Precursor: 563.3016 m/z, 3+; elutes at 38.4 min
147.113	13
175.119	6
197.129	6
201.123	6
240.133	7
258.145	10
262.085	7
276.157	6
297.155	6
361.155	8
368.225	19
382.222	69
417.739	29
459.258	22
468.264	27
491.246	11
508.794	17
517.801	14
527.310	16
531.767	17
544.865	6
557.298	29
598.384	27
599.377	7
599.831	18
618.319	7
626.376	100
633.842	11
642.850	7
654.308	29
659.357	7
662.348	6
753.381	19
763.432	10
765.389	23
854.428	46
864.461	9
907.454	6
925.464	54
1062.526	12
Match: RLAWVHATVYSQEK
Estimated probability: 99%
Chemical formula: C77H118N22O21 | Precursor error: -0.7 ppm | Intensity explained: 81% | Backbone bonds with an ion: 10 of 13 | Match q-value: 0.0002 | Taxon: Mus musculus | Neutral mass: 1686.883 Da | Residues whose order the peaks leave open: R1-W4
Ion assignments: 626.376 (b5), 382.222 (b6(2+)), 925.464 (y8), 854.428 (y7), 654.308 (y5), 557.298 (p-H2O(3+)), 417.739 (b7(2+)), 468.264 (b8(2+)), 598.384 (a5), 459.258 (b8-H2O(2+)), 753.381 (y6), 531.767 (y9(2+)), 508.794 (b9-H2O(2+)), 527.310 (b4), 517.801 (b9(2+)), 147.113 (y1), 1062.526 (y9), 491.246 (y4), 633.842 (b11-H2O(2+)), 258.145 (y2-H2O), 763.432 (b6), 642.850 (b11(2+)), 907.454 (y8-H2O), 276.157 (y2), 201.123 (internal TV)

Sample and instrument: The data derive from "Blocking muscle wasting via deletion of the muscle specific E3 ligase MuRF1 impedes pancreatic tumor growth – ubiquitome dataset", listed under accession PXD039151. The sample was sourced from Mus musculus. Sample details: material: tibialis anterior muscle (pooled); extract: diGly (K-ε-GG) ubiquitin remnant peptide enrichment. Digestion was done with trypsin. Instrument used: Orbitrap Fusion Lumos. Fragmentation used: HCD.